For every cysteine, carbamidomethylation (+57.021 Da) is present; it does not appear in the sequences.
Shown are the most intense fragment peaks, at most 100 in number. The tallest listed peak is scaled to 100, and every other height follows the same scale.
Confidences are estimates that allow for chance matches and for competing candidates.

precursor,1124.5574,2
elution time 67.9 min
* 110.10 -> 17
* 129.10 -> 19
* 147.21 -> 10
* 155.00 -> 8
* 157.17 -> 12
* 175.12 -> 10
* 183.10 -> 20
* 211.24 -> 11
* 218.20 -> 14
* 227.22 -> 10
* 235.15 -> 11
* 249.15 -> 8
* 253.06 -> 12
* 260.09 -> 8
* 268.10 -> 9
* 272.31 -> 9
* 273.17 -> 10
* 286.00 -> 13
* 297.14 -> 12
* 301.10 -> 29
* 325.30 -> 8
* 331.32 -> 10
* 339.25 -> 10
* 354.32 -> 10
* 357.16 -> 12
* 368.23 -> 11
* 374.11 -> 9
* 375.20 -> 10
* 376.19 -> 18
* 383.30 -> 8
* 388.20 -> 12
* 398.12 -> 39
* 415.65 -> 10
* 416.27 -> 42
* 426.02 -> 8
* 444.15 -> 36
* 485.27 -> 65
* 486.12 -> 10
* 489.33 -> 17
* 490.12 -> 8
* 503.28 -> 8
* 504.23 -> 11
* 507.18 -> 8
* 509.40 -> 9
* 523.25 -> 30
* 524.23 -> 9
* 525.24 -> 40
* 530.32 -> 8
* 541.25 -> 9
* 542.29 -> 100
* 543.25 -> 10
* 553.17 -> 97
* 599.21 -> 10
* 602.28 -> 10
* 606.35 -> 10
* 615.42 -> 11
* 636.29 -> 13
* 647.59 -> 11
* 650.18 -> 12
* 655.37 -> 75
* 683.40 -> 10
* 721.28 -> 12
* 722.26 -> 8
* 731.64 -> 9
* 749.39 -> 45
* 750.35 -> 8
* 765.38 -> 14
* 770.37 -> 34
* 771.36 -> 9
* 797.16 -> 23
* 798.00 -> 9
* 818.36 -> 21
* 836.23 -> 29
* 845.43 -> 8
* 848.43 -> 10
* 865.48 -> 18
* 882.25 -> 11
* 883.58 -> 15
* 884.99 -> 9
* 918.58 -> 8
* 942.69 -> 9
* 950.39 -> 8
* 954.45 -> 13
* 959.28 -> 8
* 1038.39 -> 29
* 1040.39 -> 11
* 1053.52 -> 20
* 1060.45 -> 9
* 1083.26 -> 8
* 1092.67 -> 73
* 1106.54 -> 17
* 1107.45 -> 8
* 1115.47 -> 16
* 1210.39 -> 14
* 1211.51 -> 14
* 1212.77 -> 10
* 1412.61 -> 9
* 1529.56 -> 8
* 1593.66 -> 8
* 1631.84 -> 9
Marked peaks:
129.10  y1-H2O
147.21  y1
218.20  y2
273.17  a2
301.10  b2
331.32  y3
388.20  y4
398.12  b3-H2O
416.27  b3
485.27  y5
486.12  y5 isotope
525.24  y6-NH3 or a4
542.29  y6
543.25  y6 isotope
553.17  b4
650.18  b5
655.37  y7
683.40  b12++
721.28  a6
749.39  b6
770.37  y8
771.36  y8 isotope
818.36  b7-H2O
836.23  b7
848.43  y17++
865.48  y9-H2O
883.58  y9
950.39  b18-H2O++
954.45  y10
1053.52  y11
1115.47  precursor-H2O++
1412.61  y14
1593.66  b14
Sequence: HYDHPVSPM(+15.99)DVALDIGPGLAK
Estimated confidence: 0.99
Modified residues: oxidation on M9 | Elemental formula: C100H154N26O31S | Calculated mass: 2247.0994 Da | Share of listed intensity explained: 51% | Bonds covered: 17 of 20 | Observed mass: 2247.100 Da | Order not fixed by the main ion series: H1-Y2, P8-D10

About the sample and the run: The sample analysed here came from Salmonella phage SPN3US. The sample: material: cells; medium: M9CA medium with glucose. enzyme=trypsin. Instrument for these spectra: Orbitrap Fusion Lumos. MS2 resolution: low (0.5 m/z tolerance).